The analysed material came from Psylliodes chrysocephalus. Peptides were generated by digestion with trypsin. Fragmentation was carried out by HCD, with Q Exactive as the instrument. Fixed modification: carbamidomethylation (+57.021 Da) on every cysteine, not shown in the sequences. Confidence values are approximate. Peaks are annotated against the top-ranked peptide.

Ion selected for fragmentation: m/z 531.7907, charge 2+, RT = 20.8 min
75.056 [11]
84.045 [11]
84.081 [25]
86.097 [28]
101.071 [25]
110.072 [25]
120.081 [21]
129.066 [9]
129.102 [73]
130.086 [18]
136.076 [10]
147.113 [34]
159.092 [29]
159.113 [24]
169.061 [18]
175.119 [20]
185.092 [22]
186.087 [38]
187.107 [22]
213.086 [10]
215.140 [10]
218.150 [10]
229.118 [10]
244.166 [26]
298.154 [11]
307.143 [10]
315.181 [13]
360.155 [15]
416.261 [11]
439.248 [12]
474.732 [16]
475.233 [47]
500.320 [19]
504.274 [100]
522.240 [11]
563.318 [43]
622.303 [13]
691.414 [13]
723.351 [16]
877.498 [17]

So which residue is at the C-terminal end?
Lysine, K.

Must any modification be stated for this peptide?
The answer is no.

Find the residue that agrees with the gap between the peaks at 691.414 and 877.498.
The separation is 186.084, consistent with tryptophan (W) at residue mass 186.079.

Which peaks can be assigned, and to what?
y1 147.11
y2 218.15
y5 563.32
y6 691.41
y7 877.50
y7^2+ 439.25
b2 186.09
y1-18 129.10
y1-17 130.09
b2-17 169.06
imm Q-17 84.05
imm K-17 84.08
imm Q 101.07
imm F 120.08
imm W 159.09

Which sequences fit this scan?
{"GQWKPFTAK": "99%"}

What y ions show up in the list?
y1, y2, y5, y6 and y7.

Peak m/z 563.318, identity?
m/z 563.318 = y5; the last 5 residues (PFTAK), charge 1+.

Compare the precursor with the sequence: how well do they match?
The computed m/z is 531.7902; the error is therefore +1.0 ppm.

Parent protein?
Dolichyl-diphosphooligosaccharide--protein glycosyltransferase 48 kDa subunit (PSYICH_LOCUS12072, A0A9P0D243), residues 317 to 325.